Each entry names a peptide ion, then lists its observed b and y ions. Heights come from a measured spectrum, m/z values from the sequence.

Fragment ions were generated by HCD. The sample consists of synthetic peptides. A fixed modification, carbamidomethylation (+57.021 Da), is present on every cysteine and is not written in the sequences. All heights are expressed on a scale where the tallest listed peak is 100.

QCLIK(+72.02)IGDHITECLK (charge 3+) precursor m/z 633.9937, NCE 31
147.1128   100.0 (y1) / 260.1969   26.3 (y2) / 358.1940   6.3 (b5++) / 650.3178   13.6 (y5) / 828.4648   8.8 (b6) / 1072.5092   1.4 (y9) / 1137.5721   1.6 (b9) / 1185.5933   5.2 (y10)

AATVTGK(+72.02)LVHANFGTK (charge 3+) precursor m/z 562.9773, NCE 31
143.0815   38.0 (b2) / 147.1128   19.6 (y1) / 244.1292   23.5 (b3) / 248.1605   4.9 (y2) / 305.1819   8.5 (y3) / 343.1976   2.9 (b4) / 387.6983   8.1 (y7++) / 437.2325   3.8 (y8++) / 444.2453   0.9 (b5) / 452.2504   8.6 (y4)
493.7745   2.2 (y9++) / 501.2667   0.9 (b6) / 561.3193   0.4 (b11++) / 566.2933   7.5 (y5) / 593.8326   11.7 (y10++) / 622.3433   38.3 (y11++) / 637.3304   22.3 (y6) / 672.8671   100.0 (y12++) / 701.3828   0.7 (b7) / 722.4014   27.0 (y13++)
772.9252   15.0 (y14++) / 774.3893   36.4 (y7) / 808.4437   1.6 (y15++) / 873.4577   22.4 (y8) / 913.5353   0.4 (b9) / 986.5418   17.7 (y9) / 1186.6578   2.4 (y10) / 1243.6793   3.1 (y11) / 1344.7271   3.1 (y12)

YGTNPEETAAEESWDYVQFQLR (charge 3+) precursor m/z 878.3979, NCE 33
175.1190   39.3 (y1) / 221.0921   8.3 (b2) / 288.2030   25.2 (y2) / 416.2616   22.1 (y3) / 436.1827   9.6 (b4) / 563.3300   42.3 (y4) / 691.3886   96.1 (y5) / 790.4570   81.5 (y6) / 953.5203   72.0 (y7) / 963.4054   9.3 (b9)
1034.4425   11.6 (b10) / 1068.5472   100.0 (y8) / 1163.4851   18.9 (b11) / 1341.6586   19.0 (y10)

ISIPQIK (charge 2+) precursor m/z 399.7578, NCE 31
147.1128   14.3 (y1) / 201.1234   0.6 (b2) / 260.1969   1.1 (y2) / 299.6998   0.4 (y5++) / 314.2074   1.3 (b3) / 343.2158   100.0 (y6++) / 388.2554   7.9 (y3) / 411.2602   15.1 (b4) / 485.3082   0.2 (y4) / 539.3188   9.9 (b5)
598.3923   5.0 (y5) / 652.4028   2.2 (b6) / 685.4243   71.3 (y6)

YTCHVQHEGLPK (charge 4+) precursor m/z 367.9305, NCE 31
122.5864   1.4 (y2++) / 147.1128   40.9 (y1) / 179.1284   0.3 (y3++) / 207.6392   0.1 (y4++) / 244.1656   100.0 (y2) / 265.1183   6.8 (b2) / 270.1486   0.1 (y7+++) / 272.1605   2.0 (y5++) / 281.6076   2.8 (b4++) / 303.1714   2.2 (y8+++)
309.4694   0.3 (b7+++) / 340.6899   16.4 (y6++) / 348.8577   10.4 (y9+++) / 352.4836   1.7 (b8+++) / 357.2496   4.1 (y3) / 371.4908   3.1 (b9+++) / 395.1711   1.0 (b6++) / 402.2012   40.9 (y10+++) / 404.7192   3.6 (y7++) / 414.2711   26.2 (y4)
435.8838   83.9 (y11+++) / 441.5364   0.1 (b11+++) / 454.2534   15.4 (y8++) / 463.7005   5.8 (b7++) / 522.7829   51.0 (y9++) / 528.2218   4.6 (b8++) / 543.3137   19.7 (y5) / 556.7325   14.8 (b9++) / 562.2078   2.4 (b4) / 602.7982   13.6 (y10++)
613.2746   2.7 (b10++) / 653.3221   0.2 (y11++) / 661.2762   1.4 (b5) / 680.3726   10.9 (y6) / 789.3348   3.5 (b6) / 808.4312   6.4 (y7) / 907.4996   2.3 (y8) / 926.3937   0.5 (b7) / 1112.4578   0.3 (b9)

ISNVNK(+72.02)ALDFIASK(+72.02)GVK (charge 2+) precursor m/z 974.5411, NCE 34
147.1128   15.7 (y1) / 201.1234   12.3 (b2) / 303.2027   21.0 (y3) / 315.1663   67.8 (b3) / 414.2347   21.8 (b4) / 503.3188   29.1 (y4) / 528.2776   23.9 (b5) / 590.3508   51.0 (y5) / 661.3879   62.1 (y6) / 728.3937   12.9 (b6)
774.4720   26.5 (y7) / 799.4308   11.5 (b7) / 921.5404   45.5 (y8) / 1036.5674   71.0 (y9) / 1149.6514   76.2 (y10) / 1174.6102   4.9 (b10) / 1220.6885   100.0 (y11) / 1420.8046   36.1 (y12) / 1534.8475   49.9 (y13) / 1633.9159   6.9 (y14)

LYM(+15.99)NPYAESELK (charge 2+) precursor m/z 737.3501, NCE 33
147.1128   37.1 (y1) / 260.1969   14.6 (y2) / 277.1547   23.4 (b2) / 389.2395   11.2 (y3) / 424.1901   12.1 (b3) / 468.7373   4.1 (y8++) / 476.2715   14.8 (y4) / 538.2330   6.4 (b4) / 599.2764   2.3 (y10++) / 605.3141   12.0 (y5)
676.3512   21.9 (y6) / 839.4146   15.4 (y7) / 936.4673   100.0 (y8) / 1050.5103   36.4 (y9) / 1197.5457   14.4 (y10) / 1360.6089   2.0 (y11)

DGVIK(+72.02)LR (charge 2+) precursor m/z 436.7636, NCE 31
173.0557   12.4 (b2) / 175.1190   17.3 (y1) / 272.1241   20.4 (b3) / 288.2030   18.0 (y2) / 301.2052   14.9 (y4++) / 350.7394   1.3 (y5++) / 379.2502   0.7 (y6++) / 385.2082   1.6 (b4) / 488.3191   51.4 (y3) / 585.3243   0.2 (b5)
601.4032   100.0 (y4) / 698.4083   0.5 (b6) / 700.4716   6.5 (y5) / 757.4930   1.2 (y6)